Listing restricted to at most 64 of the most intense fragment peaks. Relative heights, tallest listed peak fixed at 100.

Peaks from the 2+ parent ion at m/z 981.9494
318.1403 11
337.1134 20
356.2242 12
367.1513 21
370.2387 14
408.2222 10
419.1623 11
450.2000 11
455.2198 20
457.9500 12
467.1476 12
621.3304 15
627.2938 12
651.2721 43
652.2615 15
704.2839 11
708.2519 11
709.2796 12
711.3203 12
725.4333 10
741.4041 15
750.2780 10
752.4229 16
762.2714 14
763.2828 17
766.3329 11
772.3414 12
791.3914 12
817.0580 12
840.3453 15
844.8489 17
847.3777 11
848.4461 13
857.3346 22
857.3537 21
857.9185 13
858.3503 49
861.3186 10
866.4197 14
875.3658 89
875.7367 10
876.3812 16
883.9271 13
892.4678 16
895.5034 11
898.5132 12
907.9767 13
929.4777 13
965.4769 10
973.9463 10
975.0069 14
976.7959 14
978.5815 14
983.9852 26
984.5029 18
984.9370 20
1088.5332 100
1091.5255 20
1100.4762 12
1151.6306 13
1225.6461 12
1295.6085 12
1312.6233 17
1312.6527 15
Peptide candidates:
1. EGTDSSQGIPQLVSNISAC(+57.02) | fairly high
Calculated mass: 1961.9000 Da; Precursor error: -8.0 ppm; Explained intensity: 34%; Cleavages seen: 5 of 18; Precursor neutral mass: 1961.884 Da; Termini: one end was not made by the enzyme
Assigned peaks:
- 337.1134: y3
- 450.2000: y4
- 651.2721: y6
- 1088.5332: y10
- 875.3658: b9
- 1100.4762: b11
- 1312.6233: b13
- 857.3537: b9-H2O
- 858.3503: b9-NH3
- 1295.6085: b13-NH3
- 847.3777: a9

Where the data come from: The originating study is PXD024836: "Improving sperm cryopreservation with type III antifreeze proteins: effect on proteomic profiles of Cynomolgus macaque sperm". Proteins were digested with trypsin. Acquisition was done on timsTOF Pro.